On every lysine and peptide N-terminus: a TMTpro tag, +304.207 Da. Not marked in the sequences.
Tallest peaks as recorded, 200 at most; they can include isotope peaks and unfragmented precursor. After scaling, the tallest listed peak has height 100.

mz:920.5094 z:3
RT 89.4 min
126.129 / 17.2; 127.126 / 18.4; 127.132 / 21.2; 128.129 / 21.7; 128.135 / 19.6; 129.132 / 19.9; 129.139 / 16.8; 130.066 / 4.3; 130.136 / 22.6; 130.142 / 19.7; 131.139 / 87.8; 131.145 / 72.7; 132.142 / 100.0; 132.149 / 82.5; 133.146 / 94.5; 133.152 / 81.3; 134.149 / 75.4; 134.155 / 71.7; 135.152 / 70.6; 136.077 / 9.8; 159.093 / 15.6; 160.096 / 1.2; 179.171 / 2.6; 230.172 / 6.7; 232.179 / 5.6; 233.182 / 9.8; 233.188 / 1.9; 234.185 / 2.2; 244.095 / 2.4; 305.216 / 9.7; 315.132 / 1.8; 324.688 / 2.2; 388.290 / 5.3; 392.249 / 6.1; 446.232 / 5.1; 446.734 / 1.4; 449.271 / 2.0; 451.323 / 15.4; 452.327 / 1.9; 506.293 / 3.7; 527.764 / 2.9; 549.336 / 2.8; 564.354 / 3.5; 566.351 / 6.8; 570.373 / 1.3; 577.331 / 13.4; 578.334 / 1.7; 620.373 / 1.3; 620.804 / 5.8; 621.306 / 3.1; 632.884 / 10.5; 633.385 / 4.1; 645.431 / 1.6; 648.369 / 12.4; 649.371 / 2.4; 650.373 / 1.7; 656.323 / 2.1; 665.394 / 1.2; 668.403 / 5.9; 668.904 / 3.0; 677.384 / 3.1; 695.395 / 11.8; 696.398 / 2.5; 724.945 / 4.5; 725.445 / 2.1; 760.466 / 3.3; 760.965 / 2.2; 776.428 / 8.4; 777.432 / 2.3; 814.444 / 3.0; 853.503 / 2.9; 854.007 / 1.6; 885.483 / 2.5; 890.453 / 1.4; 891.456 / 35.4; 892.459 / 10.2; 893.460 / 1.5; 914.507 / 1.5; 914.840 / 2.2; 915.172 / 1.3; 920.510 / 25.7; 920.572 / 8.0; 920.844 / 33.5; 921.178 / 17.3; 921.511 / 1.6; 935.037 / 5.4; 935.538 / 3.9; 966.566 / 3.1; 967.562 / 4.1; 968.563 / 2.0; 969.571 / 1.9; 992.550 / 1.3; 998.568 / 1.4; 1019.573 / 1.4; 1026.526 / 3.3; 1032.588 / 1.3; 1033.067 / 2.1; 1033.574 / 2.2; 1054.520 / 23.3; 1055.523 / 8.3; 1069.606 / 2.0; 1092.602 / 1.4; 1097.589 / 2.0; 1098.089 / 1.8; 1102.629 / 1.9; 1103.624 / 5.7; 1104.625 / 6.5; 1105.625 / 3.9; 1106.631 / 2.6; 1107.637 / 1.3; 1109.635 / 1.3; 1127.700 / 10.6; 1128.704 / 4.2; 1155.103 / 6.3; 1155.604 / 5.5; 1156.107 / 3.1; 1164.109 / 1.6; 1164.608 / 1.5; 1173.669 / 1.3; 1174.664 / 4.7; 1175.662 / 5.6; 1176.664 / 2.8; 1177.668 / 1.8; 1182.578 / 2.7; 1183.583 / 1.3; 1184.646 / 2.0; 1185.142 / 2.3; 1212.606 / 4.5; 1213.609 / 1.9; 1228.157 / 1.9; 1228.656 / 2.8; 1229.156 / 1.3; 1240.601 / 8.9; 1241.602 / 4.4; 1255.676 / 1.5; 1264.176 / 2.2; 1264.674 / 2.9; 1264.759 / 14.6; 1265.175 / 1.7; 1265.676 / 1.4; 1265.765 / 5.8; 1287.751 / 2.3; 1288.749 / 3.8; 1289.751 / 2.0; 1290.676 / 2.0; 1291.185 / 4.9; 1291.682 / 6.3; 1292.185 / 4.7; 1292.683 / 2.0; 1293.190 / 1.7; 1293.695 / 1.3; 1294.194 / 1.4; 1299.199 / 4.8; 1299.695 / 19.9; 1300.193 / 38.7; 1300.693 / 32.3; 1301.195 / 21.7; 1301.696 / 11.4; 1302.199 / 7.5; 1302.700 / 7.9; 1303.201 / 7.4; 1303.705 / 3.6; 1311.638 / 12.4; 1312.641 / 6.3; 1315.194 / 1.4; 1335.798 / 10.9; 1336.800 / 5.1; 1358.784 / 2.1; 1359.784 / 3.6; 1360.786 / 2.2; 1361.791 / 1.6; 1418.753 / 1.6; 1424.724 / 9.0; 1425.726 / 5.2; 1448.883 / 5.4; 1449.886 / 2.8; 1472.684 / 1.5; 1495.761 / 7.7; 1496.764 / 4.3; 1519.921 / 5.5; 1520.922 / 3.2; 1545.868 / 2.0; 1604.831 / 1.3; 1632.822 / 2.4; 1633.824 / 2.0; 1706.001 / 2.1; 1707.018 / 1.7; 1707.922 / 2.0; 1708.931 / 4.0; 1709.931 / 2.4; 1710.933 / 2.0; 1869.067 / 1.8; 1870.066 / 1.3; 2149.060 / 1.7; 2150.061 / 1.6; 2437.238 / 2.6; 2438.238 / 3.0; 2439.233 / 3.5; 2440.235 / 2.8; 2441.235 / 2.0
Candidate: SGGAAQDYWALAHKEDK
Confidence in the match: 99%
Not ruled out: -
Elemental formula: C105[13C]21H194N26[15N]6O36
Calculated monoisotopic mass: 2758.4860 Da
Mass error: +7.4 ppm
Explained intensity: 79%
Bonds covered: 16 of 16
Organism: Mus musculus
Residues whose order the peaks leave open: none
Assignments:
y1 451.323
y2 566.351
y3 695.395
y4 1127.700
y4++ 564.354
y5 1264.759
y5++ 632.884
y6 1335.798
y6++ 668.403
y7 1448.883
y7++ 724.945
y8 1519.921
y8++ 760.466
y9 1706.001
y9++ 853.503
y10 1869.067
y10++ 935.037
y11++ 992.550
y16++ 1184.646
b1 392.249
b2 449.271
b3 506.293
b4 577.331
b5 648.369
b6 776.428
b7 891.456
b8 1054.520
b9 1240.601
b10 1311.638
b11 1424.724
b12 1495.761
b13 1632.822
b14++ 1033.067
b15++ 1097.589
b16++ 1155.103
y3-H2O 677.384
a4 549.336
a5 620.373
a8 1026.526
a9 1212.606
a13 1604.831
precursor-H2O+++ 914.507
precursor+++ 920.510
int QD 244.095
int AQD 315.132
int HK 570.373
int HKED 814.444
imm Y 136.077
imm W 159.093
intact tag 305.216
reporter ion 126.129
reporter ion 127.126
reporter ion 127.132
reporter ion 128.129
reporter ion 128.135
reporter ion 129.132
reporter ion 129.139
reporter ion 130.136
reporter ion 130.142
reporter ion 131.139
reporter ion 131.145
reporter ion 132.142
reporter ion 132.149
reporter ion 133.146
reporter ion 133.152
reporter ion 134.149
reporter ion 134.155
reporter ion 135.152
imm W isotope 160.096
y1 isotope 452.327
b4 isotope 578.334
y5++ isotope 633.385
b5 isotope 649.371
b5 2nd isotope 650.373
y6++ isotope 668.904
y3 isotope 696.398
y7++ isotope 725.445
y8++ isotope 760.965
b6 isotope 777.432
y9++ isotope 854.007
b7 isotope 892.459
b7 2nd isotope 893.460
precursor-H2O+++ isotope 914.840
precursor-H2O+++ 2nd isotope 915.172
precursor+++ isotope 920.844
precursor+++ 2nd isotope 921.178
precursor+++ 3rd isotope 921.511
y10++ isotope 935.538
b14++ isotope 1033.574
b8 isotope 1055.523
b15++ isotope 1098.089
y4 isotope 1128.704
b16++ isotope 1155.604
b16++ 2nd isotope 1156.107
y16++ isotope 1185.142
a9 isotope 1213.609
b9 isotope 1241.602
y5 isotope 1265.765
b10 isotope 1312.641
y6 isotope 1336.800
b11 isotope 1425.726
y7 isotope 1449.886
b12 isotope 1496.764
y8 isotope 1520.922
b13 isotope 1633.824
y9 isotope 1707.018
y10 isotope 1870.066

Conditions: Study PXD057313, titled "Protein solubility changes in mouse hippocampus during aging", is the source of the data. Species: Mus musculus. Sample conditions: run type: fraction series; material: hippocampus; fraction: 1. The digest was prepared with trypsin. Peptides were fragmented with HCD and the spectra were recorded on Orbitrap Exploris 480.